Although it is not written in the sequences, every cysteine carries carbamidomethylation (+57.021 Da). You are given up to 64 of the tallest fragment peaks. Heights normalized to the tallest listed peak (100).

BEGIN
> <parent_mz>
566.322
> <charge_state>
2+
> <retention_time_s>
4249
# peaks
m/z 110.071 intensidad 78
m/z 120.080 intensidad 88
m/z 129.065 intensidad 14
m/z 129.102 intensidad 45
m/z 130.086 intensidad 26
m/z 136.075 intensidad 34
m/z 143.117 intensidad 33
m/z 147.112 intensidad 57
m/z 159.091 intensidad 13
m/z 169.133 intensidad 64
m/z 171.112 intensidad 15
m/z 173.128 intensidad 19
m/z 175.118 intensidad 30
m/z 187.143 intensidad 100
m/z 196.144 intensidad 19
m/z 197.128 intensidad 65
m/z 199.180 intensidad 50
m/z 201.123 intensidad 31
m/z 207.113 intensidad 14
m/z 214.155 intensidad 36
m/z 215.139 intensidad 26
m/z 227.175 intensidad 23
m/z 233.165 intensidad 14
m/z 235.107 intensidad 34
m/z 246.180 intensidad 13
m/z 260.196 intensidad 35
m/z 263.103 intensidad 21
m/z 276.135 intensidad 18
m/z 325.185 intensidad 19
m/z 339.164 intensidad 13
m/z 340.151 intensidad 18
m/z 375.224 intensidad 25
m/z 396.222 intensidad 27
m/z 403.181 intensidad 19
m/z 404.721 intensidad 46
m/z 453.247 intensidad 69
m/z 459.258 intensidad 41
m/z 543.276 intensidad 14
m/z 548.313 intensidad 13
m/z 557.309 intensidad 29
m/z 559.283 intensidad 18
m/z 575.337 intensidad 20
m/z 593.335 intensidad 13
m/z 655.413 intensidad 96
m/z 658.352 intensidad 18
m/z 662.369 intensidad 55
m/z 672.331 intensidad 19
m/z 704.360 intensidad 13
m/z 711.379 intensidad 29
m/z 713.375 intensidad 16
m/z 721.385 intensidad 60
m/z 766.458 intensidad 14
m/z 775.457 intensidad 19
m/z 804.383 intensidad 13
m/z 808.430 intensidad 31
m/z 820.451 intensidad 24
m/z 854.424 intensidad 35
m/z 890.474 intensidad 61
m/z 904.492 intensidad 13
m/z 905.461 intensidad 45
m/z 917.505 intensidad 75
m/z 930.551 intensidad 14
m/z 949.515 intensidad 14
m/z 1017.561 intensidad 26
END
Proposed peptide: TIPVQAFEVK
Match confidence: very strong
PTMs: none
Share of listed intensity explained: 35%
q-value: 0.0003
Protein: Phosphatidylinositol 3,4,5-trisphosphate 5-phosphatase 2 (INPPL1, O15357)
Position in protein: 306-315
Residues whose order the peaks leave open: T1-I2, Q5-F7
Identified fragments:
mz,ion
147.112,y1 +K
246.180,y2 +V
375.224,y3 +E
721.385,y6 +QAF
820.451,y7 +V
917.505,y8 +P
459.258,y8^2+
215.139,b2 +TI
129.102,y1-H2O
130.086,y1-NH3
704.360,y6-NH3
197.128,b2-H2O
187.143,a2
325.185,internal PVQ
396.222,internal PVQA
672.331,internal PVQAFE
120.080,imm(F)
Probably mixed in: QIDLSTVDLK (2+), giving y2 260.196, y5 575.337, y6 662.369, y7 775.457, y8 890.474

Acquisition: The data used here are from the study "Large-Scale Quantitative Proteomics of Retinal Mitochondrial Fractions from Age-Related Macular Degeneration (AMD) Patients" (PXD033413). The analysed material came from Homo sapiens. For digestion, trypsin was used. MS instrument: Orbitrap Fusion Lumos.